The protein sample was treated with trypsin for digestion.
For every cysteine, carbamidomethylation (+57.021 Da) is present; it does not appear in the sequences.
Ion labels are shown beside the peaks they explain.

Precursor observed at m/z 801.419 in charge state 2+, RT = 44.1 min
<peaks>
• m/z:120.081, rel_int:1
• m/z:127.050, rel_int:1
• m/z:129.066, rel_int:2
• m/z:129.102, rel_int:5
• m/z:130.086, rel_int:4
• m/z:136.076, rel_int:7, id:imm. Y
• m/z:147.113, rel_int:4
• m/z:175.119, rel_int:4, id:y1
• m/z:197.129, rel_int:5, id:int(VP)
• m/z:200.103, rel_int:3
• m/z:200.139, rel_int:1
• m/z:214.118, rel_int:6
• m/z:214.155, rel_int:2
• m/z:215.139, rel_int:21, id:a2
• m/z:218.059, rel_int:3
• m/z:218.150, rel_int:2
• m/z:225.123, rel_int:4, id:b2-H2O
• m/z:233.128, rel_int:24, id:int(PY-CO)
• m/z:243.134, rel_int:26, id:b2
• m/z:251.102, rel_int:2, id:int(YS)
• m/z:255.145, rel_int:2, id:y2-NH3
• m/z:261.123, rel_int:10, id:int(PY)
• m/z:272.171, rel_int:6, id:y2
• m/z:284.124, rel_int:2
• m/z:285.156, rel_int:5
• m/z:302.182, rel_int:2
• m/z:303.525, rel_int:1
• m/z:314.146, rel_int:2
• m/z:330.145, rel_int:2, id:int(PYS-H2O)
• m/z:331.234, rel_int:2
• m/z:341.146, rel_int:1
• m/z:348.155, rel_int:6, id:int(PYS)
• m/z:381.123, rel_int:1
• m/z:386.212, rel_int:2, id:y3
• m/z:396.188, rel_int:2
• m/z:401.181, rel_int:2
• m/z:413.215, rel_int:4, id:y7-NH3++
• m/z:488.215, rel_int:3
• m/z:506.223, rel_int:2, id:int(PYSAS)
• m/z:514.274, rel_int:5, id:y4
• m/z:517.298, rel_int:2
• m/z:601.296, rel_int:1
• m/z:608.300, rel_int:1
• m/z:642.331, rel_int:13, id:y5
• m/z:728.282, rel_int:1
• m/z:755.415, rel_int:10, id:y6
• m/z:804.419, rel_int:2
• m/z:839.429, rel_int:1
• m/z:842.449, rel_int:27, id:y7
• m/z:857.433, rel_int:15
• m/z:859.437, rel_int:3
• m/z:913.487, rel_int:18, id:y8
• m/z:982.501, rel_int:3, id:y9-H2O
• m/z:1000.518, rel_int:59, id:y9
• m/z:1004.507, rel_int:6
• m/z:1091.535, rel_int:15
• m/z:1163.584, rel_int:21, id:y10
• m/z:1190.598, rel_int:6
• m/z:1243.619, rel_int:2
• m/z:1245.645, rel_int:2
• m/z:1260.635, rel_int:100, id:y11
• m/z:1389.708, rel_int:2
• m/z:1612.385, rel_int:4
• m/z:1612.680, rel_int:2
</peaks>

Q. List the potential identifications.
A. ELVPYSASIQQNPR (99%)